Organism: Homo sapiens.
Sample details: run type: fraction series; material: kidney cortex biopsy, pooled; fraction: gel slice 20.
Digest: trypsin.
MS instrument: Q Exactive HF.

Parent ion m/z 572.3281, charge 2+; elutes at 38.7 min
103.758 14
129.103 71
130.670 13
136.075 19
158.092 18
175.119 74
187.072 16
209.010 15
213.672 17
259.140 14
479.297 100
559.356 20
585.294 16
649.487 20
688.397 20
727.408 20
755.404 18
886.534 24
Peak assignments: 175.12 -> y1 +R | 559.36 -> y5 | 688.40 -> y6 +E | 479.30 -> y8++ +RI | 187.07 -> b2 +AD | 585.29 -> b5 +RIE | 755.40 -> b7 +GI | 158.09 -> y1-NH3 | 259.14 -> y2-NH3 | 727.41 -> a7
Matches:
#1 ADRIEGILTR, 99%
Theoretical neutral mass: 1142.6408 Da; Organism: Homo sapiens; Neutral mass: 1142.642 Da